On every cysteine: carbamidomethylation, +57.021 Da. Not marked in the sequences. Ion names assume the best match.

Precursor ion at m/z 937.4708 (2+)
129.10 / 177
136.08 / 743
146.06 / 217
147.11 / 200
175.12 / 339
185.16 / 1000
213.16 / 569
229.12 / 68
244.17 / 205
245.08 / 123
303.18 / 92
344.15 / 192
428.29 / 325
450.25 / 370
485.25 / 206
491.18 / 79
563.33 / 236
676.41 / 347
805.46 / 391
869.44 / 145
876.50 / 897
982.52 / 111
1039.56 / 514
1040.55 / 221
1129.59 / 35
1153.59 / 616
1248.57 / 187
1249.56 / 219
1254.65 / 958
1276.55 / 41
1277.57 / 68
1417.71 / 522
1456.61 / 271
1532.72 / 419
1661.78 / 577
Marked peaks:
imm(Y) 136.08
y1 175.12
a2 185.16
b2 213.16
internal VE 229.12
internal ED 245.08
y2 303.18
internal VED 344.15
y3 450.25
y4 563.33
y5 676.41
y6 805.46
y7 876.50
y8 1039.56
y9 1153.59
y10 1254.65
y11 1417.71
y12 1532.72
y13 1661.78
Proposed sequence: IVEDYTNYAELLFQR (confidence 99%)
Monoisotopic mass: 1872.9258 Da; Mass error: +0.7 ppm; Explained intensity: 77%; Residues whose order the peaks leave open: I1-V2

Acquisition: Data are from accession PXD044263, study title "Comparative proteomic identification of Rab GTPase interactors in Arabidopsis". The sample derives from Arabidopsis thaliana. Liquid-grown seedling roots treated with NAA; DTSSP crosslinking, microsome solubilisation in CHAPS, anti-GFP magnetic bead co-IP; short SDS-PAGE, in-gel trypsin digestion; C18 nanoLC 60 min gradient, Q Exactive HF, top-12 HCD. The sample: strain: Col-0; material: roots; treatment: naphthyl acetic acid; dose: 5 µM; time: 3 days after treatment (17 days growth); medium: 0.3x Murashige and Skoog, 1% sucrose, liquid; extract: anti-GFP co-immunoprecipitation of crosslinked microsomes. Digestion protease: trypsin.